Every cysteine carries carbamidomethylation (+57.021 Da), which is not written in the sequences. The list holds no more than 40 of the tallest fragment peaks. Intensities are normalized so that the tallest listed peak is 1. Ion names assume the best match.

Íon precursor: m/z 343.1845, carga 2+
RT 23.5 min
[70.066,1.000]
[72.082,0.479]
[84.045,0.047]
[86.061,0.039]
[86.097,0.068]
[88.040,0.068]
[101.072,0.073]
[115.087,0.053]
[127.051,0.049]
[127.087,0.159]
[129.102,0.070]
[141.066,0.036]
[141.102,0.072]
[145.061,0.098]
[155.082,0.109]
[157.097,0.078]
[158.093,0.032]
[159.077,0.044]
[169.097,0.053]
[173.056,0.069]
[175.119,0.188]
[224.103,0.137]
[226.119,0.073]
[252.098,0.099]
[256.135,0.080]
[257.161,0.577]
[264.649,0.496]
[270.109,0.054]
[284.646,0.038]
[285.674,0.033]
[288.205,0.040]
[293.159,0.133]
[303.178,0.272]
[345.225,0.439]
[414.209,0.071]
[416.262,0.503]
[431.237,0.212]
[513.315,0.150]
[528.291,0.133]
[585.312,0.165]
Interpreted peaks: y1 +R at 175.119, y2 +I at 288.205, y3 +G at 345.225, y4 +A at 416.262, y5 +P at 513.315, y5²⁺ at 257.161, y6²⁺ +G at 285.674, b2 +DG at 173.056, b3 +P at 270.109, y1-NH3 at 158.093, b3-H2O at 252.098, a1 at 88.040, a2 at 145.061, internal GP-CO at 127.087, internal PA-CO at 141.102, internal GP at 155.082, internal PA at 169.097, internal GPA at 226.119, P immonium at 70.066, L/I immonium at 86.097
Best candidate: DGPAGIR
Est. probability: 0.50
Alternatives: DGPAGLR 0.50
Mass alone cannot separate the I and L versions.

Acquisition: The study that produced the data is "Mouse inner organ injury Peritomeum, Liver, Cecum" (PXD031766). This sample is of Mus musculus origin. Experimental condition: strain: C57BL/6J; genotype: wild type; material: peritoneum; site: original labeled patch; treatment: surface matrix labeling with NHS-biotin and distant injury; time: 24 hours post injury; extract: streptavidin pulldown of biotin-labeled matrix. Proteolytic enzyme: trypsin. The spectra come from Q Exactive HF, and fragmentation was by HCD.